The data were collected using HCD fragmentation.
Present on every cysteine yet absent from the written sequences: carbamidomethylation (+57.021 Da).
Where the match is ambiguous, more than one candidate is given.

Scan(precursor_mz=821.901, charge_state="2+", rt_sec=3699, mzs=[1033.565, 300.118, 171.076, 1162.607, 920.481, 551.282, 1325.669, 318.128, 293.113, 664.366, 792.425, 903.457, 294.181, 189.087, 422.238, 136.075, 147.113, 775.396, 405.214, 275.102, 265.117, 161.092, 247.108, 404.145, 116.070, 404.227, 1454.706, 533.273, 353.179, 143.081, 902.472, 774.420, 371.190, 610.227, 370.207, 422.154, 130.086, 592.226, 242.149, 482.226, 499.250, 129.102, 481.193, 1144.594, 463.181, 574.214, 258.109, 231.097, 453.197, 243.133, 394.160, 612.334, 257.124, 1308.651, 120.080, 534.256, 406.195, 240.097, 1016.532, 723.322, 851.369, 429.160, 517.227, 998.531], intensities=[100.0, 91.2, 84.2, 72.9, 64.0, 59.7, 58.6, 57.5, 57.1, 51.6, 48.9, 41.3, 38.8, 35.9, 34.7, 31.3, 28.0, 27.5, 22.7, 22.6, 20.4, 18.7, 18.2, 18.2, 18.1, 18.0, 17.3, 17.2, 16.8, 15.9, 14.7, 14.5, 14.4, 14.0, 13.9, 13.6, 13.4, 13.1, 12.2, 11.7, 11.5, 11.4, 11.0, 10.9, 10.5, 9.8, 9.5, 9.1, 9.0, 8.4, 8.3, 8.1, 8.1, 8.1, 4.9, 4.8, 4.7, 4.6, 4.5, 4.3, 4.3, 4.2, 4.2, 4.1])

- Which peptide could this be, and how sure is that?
  STEYELQQLEQFK
Certainty: 0.99

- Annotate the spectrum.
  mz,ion
147.113,y1
294.181,y2
422.238,y3
551.282,y4
664.366,y5
792.425,y6
920.481,y7
1033.565,y8
1162.607,y9
1325.669,y10
1454.706,y11
189.087,b2
318.128,b3
481.193,b4
723.322,b6
851.369,b7
129.102,y1-H2O
130.086,y1-NH3
404.227,y3-H2O
405.214,y3-NH3
533.273,y4-H2O
534.256,y4-NH3
774.420,y6-H2O
775.396,y6-NH3
902.472,y7-H2O
903.457,y7-NH3
1016.532,y8-NH3
1144.594,y9-H2O
1308.651,y10-NH3
171.076,b2-H2O
300.118,b3-H2O
463.181,b4-H2O
592.226,b5-H2O
161.092,a2
453.197,a4
231.097,TE internal
240.097,EQ-H2O internal
242.149,LQ internal
243.133,EL internal
257.124,QQ internal
258.109,EQ internal
265.117,EY-CO internal
275.102,EY-H2O internal
293.113,EY internal
353.179,ELQ-H2O internal
370.207,LQQ internal
371.190,ELQ internal
394.160,TEY internal
404.145,EYE-H2O internal
406.195,YEL internal
422.154,EYE internal
499.250,ELQQ internal
120.080,immonium F
136.075,immonium Y